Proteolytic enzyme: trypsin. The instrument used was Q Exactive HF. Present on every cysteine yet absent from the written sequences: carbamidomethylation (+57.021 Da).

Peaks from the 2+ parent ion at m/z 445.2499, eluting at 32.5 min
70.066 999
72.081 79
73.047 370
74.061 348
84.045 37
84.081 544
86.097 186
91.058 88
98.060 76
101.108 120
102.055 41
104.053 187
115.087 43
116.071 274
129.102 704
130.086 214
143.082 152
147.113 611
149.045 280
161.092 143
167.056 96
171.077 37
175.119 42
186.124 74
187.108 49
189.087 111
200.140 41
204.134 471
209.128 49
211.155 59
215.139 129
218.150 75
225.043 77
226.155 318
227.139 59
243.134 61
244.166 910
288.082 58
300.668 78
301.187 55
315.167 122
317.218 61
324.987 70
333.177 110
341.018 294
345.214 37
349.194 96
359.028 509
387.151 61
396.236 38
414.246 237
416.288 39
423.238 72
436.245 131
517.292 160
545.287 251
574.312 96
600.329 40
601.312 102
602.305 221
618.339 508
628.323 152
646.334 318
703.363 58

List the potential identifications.
RVGTMTPK - 0.95

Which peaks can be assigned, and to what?
147.113,y1
244.166,y2
345.214,y3
414.246,b4
545.287,b5
646.334,b6
129.102,y1-H2O
130.086,y1-NH3
226.155,y2-H2O
227.139,y2-NH3
396.236,b4-H2O
628.323,b6-H2O
517.292,a5
618.339,a6
436.245,p-H2O 2+
70.066,P immonium
72.081,V immonium
74.061,T immonium
84.081,K-NH3 immonium
101.108,K immonium
104.053,M immonium